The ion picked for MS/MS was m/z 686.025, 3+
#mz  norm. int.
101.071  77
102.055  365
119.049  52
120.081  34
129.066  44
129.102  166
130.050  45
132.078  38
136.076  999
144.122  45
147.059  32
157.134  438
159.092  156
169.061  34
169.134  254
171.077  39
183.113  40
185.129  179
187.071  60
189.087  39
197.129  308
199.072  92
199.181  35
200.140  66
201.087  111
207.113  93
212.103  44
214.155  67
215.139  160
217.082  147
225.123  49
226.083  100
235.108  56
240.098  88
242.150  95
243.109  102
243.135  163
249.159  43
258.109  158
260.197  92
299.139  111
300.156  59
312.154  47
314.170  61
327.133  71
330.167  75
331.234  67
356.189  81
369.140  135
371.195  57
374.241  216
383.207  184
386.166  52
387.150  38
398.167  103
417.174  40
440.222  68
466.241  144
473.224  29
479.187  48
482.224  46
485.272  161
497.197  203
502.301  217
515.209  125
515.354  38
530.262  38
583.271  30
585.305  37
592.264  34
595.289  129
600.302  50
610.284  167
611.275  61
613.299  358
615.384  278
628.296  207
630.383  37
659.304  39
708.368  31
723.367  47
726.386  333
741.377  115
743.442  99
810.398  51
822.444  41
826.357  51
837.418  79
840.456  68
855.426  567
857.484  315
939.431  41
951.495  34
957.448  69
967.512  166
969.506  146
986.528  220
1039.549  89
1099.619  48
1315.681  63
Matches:
- EGAEQIISEIQ[+0.9840]NQLQNLK 98%
Mods: deamidation on Q11
Theoretical neutral mass: 2055.0484 Da
Backbone bonds with an ion: 14 of 17
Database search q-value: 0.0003
Source protein: Transition state regulatory protein AbrB (abrB, P08874)
Residues: 79-96
Species: Bacillus subtilis
Precursor neutral mass: 2055.053 Da
Peak labels:
a1: 102.055
y7: 857.484
y5: 615.384
y8: 986.528
y4: 502.301
y3: 374.241
b6: 628.296
b5-H2O: 497.197
b6-H2O: 610.284
y1-H2O: 129.102
y4-NH3: 485.272
b3: 258.109
y8-NH3: 969.506
b4-H2O: 369.140
b5: 515.209
b7: 741.377
y6: 743.442
y2: 260.197
b3-H2O: 240.098
Q immonium: 101.071
int. ISE: 330.167
b9: 957.448
y7-NH3: 840.456
y11: 1315.681
b6-NH3: 611.275
b2: 187.071
int. EQI: 371.195
int. GAEQ: 386.166
b8-H2O: 810.398
a6: 600.302
y9: 1099.619
b7-H2O: 723.367
int. ISE-H2O: 312.154
b9-H2O: 939.431
b4: 387.150
b2-H2O: 169.061

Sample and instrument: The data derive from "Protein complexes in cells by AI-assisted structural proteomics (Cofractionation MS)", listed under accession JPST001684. Sample organism: Bacillus subtilis subsp. subtilis str. 168. Sample conditions: strain: 168. Proteins were digested with trypsin. The instrument in this experiment was Q Exactive.